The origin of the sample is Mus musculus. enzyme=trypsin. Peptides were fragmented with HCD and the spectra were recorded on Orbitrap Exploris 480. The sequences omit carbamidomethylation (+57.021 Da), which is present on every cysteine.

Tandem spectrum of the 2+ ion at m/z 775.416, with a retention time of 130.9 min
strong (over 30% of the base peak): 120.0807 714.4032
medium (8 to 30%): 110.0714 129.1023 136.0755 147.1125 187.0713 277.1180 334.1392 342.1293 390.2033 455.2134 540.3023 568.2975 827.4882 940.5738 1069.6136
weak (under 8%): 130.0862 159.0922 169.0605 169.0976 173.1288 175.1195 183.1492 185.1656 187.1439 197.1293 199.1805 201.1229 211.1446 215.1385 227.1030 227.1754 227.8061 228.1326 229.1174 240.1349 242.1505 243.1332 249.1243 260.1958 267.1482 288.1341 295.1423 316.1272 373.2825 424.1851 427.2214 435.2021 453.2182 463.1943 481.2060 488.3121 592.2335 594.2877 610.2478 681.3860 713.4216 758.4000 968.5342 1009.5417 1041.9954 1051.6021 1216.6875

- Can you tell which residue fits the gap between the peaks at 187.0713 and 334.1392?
  Subtraction gives 147.0679, which matches the residue mass of phenylalanine (F) (147.0684).

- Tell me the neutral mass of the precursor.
  A neutral mass of 1548.817 Da follows from (m/z − 1.00728) × 2.

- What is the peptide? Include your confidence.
  EGFFELIPQ[Deamidated]DLIK
Probability correct: 90%
Other candidates: n/a

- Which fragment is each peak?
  [(147.11, "y1"), (260.20, "y2"), (373.28, "y3"), (488.31, "y4"), (714.40, "y6"), (827.49, "y7"), (940.57, "y8"), (1069.61, "y9"), (1216.69, "y10"), (187.07, "b2"), (334.14, "b3"), (481.21, "b4"), (610.25, "b5"), (129.10, "y1-18"), (130.09, "y1-17"), (1051.60, "y9-18"), (169.06, "b2-18"), (316.13, "b3-18"), (463.19, "b4-18"), (592.23, "b5-18"), (183.15, "internal-IP-28"), (199.18, "internal-LI-28"), (201.12, "internal-DL-28"), (211.14, "internal-IP"), (215.14, "internal-EL-28"), (227.10, "internal-PQ[Deamidated]"), (227.18, "internal-LI"), (229.12, "internal-DL"), (243.13, "internal-EL"), (249.12, "internal-FE-28"), (267.15, "internal-FF-28"), (277.12, "internal-FE"), (295.14, "internal-FF"), (342.13, "internal-PQ[Deamidated]D"), (390.20, "internal-FEL"), (424.19, "internal-FFE"), (455.21, "internal-IPQ[Deamidated]D"), (568.30, "internal-PQ[Deamidated]DLI"), (120.08, "imm. F")]

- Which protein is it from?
  E3 ubiquitin-protein ligase NEDD4 (Nedd4, P46935), residues 741 to 753.